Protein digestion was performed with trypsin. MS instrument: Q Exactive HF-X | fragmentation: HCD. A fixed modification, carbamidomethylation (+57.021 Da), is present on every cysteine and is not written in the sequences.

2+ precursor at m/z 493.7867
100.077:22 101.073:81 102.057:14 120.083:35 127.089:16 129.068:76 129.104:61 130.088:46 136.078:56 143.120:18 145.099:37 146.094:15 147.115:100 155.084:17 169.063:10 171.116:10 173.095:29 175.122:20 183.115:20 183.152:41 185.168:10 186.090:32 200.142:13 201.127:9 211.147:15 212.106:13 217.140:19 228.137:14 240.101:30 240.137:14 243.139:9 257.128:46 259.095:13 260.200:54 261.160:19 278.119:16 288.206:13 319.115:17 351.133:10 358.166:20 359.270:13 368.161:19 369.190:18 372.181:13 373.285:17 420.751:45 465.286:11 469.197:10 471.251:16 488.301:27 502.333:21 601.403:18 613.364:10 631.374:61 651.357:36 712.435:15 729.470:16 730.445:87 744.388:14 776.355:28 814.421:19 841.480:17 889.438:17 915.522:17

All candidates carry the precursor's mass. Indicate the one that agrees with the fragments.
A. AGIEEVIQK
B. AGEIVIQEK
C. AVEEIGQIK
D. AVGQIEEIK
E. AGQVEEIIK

Best fit: E

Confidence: 0.99
Assigned peaks:
- 101.073: a2
- 102.057: imm E
- 129.068: b2
- 129.104: y1-H2O
- 130.088: y1-NH3
- 147.115: y1
- 186.090: internal GQ
- 200.142: internal QV-CO
- 228.137: internal QV
- 240.101: b3-NH3
- 243.139: internal EI
- 257.128: b3
- 259.095: internal EE
- 260.200: y2
- 358.166: internal VEE
- 372.181: internal EEI
- 373.285: y3
- 420.751: y7-H2O²⁺
- 471.251: internal VEEI
- 502.333: y4
- 613.364: y5-H2O
- 631.374: y5
- 712.435: y6-H2O
- 730.445: y6
- 841.480: y7-NH3
- 915.522: y8